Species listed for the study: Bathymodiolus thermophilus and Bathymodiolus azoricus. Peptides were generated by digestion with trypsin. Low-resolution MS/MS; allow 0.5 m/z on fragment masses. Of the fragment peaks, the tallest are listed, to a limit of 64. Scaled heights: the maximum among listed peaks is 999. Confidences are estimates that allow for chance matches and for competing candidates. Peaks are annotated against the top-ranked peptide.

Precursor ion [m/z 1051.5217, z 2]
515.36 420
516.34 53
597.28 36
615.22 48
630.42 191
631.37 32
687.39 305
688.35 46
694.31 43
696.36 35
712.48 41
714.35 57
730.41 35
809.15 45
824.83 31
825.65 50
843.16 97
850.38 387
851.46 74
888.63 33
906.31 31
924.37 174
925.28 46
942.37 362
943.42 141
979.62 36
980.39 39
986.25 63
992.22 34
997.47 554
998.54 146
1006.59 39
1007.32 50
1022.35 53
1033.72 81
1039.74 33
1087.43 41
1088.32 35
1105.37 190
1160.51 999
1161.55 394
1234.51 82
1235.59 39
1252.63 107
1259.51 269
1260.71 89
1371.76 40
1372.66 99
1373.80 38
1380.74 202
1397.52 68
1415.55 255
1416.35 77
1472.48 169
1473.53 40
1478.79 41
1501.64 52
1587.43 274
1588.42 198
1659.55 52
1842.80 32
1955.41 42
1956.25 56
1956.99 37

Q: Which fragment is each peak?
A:
515.36 y5
687.39 y7
850.38 y8
997.47 y9
1160.51 y10
1259.51 y11
1372.66 y12
1501.64 y13
730.41 b7
843.16 b8
942.37 b9
1105.37 b10
1252.63 b11
1415.55 b12
1472.48 b13
1587.43 b14
1842.80 b17
979.62 y9-H2O
980.39 y9-NH3
924.37 b9-H2O
1087.43 b10-H2O
1234.51 b11-H2O
1397.52 b12-H2O
630.42 y6 or y11++
516.34 y5 13C
688.35 y7 13C
851.46 y8 13C
925.28 b9-H2O 13C
943.42 b9 13C
998.54 y9 13C
1088.32 b10-H2O 13C
1161.55 y10 13C
1235.59 b11-H2O 13C
1260.71 y11 13C
1373.80 y12 13C
1473.53 b13 13C
1588.42 b14 13C

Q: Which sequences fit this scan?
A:
  VLDDGTELVYFYGDPSALK - 99%